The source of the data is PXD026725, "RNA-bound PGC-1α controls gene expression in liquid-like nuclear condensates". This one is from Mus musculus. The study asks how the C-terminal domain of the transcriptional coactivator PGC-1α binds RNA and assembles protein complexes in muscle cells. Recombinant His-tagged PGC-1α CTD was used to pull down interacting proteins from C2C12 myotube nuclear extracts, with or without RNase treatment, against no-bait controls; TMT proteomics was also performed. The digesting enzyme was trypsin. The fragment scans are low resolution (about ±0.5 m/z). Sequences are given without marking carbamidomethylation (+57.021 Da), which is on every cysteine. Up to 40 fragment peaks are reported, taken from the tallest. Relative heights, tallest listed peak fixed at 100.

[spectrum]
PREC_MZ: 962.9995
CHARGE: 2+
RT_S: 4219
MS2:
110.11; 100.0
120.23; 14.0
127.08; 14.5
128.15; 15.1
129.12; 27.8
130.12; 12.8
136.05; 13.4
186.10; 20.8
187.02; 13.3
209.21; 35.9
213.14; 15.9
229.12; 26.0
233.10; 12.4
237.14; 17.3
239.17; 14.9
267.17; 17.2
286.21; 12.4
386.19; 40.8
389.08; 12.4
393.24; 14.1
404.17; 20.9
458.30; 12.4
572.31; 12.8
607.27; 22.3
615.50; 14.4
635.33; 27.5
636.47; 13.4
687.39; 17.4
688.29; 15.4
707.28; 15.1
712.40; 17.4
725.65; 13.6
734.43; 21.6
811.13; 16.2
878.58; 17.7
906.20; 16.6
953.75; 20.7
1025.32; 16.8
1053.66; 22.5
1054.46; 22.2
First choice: IDLGVHVDGFIANVAHTF, 0.99
Modified residues: none | Formula: C89H133N23O25 | Monoisotopic mass: 1923.9843 Da | Explained intensity: 41% | Bond coverage: 7 of 17 | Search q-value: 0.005 | Source protein: Proliferation-associated protein 2G4 (Pa2g4, P50580) | Residues: 108-125 | Neutral mass: 1923.984 Da | Residues the ladder does not order: I1-D2, L3-H6, D8-F10, I11-A12, N13-A15, T17-F18
Fragment assignments: immonium H = 110.11, b2 = 229.12, y2 = 267.17, y3-H2O = 386.19, y3 = 404.17, a6 = 607.27, b6 = 635.33, b6 M+1 = 636.47, y6 = 688.29, b7 = 734.43, b10 = 1053.66